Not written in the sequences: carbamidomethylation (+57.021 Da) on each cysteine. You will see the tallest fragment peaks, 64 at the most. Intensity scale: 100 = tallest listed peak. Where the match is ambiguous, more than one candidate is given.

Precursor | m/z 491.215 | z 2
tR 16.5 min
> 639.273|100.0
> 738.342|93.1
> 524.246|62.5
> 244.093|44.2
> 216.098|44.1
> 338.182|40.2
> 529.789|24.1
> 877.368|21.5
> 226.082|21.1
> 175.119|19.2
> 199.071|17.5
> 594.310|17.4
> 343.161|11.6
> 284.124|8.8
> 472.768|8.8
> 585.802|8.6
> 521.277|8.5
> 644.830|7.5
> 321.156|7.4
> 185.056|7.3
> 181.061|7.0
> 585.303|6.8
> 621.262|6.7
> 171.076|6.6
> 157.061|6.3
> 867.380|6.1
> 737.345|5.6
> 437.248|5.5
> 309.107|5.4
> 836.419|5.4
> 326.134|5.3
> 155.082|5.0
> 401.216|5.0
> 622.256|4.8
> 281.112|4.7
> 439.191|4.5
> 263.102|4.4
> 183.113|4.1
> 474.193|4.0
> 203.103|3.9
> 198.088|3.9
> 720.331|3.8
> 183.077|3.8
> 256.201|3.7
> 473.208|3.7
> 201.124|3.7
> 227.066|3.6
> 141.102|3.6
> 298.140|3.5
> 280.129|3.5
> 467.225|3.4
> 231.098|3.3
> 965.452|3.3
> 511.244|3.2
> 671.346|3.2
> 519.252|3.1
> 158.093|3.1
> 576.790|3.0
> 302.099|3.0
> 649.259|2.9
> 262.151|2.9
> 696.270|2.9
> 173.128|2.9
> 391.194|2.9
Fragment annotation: y1 175.119, y2 338.182, y3 467.225, y4 524.246, y5 639.273, y6 738.342, y7 867.380, b2 244.093, b3 343.161, y1-NH3 158.093, y2-NH3 321.156, y5-H2O 621.262, y6-H2O 720.331, b2-H2O 226.082, b2-NH3 227.066, b3-NH3 326.134, a2 216.098, int(DGE) 302.099
Call: NEVDGEYR
Confidence: high
Molecular formula: C40H60N12O17; Explained intensity: 63%; Organism: Homo sapiens; Observed mass: 980.415 Da

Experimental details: Sample origin: Homo sapiens. Recorded for this sample: run type: fraction series; strain: Jurkat; material: cell lysate; extract: ubiquitinated peptides (COFRADIC enrichment); method: Q Exactive. Proteolytic enzyme: trypsin. Fragmentation = HCD.